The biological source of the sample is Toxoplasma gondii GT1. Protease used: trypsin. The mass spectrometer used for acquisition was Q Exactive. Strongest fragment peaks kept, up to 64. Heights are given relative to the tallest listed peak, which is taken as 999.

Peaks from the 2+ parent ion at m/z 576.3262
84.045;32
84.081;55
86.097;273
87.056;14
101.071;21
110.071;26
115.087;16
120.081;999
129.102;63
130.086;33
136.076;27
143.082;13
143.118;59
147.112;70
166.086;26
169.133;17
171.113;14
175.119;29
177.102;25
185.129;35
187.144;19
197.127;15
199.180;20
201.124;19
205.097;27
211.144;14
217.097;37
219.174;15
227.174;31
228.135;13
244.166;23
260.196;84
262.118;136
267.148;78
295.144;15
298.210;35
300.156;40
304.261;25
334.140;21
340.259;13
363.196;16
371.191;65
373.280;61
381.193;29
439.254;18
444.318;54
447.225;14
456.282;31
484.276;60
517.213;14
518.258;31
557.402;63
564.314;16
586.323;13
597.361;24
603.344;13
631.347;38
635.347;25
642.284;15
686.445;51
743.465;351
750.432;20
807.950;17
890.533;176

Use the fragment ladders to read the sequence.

The precursor m/z of 576.3262 at charge 2+ translates to a neutral mass of 1150.638 Da.

y series from the C-terminal end, starting value H2O + H+ (19.018):
y1 147.112: +128.094 = K
y2 260.196: +113.084 = L/I
y3 373.280: +113.084 = L/I
y4 444.318: +71.038 = A
y5 557.402: +113.084 = L/I
y6 686.445: +129.043 = E
y7 743.465: +57.020 = G
y8 890.533: +147.068 = F
Remaining mass between the last y ion and MH+: 261.11 = tentatively F + N, order unknown

So far the sequence reads <261.11>FGELALLK, with masses in place of the unread parts. I and L are not distinguished.

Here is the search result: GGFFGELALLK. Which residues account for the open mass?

GGF weighs 261.111, for the gap of 261.11.
Peptide mass: 1150.639 Da (calculated).

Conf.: 99%
Interpreted peaks: 120.081 Imm-F; 743.465 y7; 86.097 Imm-L/I; 890.533 y8; 262.118 b3; 260.196 y2; 267.148 int FF-CO; 147.112 y1; 371.191 int GELA; 129.102 y1-H2O; 557.402 y5; 373.280 y3; 84.081 Imm-K-NH3; 444.318 y4; 686.445 y6; 300.156 int GEL; 185.129 int LA; 298.210 int LAL; 130.086 y1-NH3; 84.045 Imm-E-H2O; 227.174 int LL; 205.097 int GF; 177.102 int GF-CO; 334.140 int FGE; 199.180 int LL-CO; 295.144 int FF; 87.056 a2; 447.225 int FGEL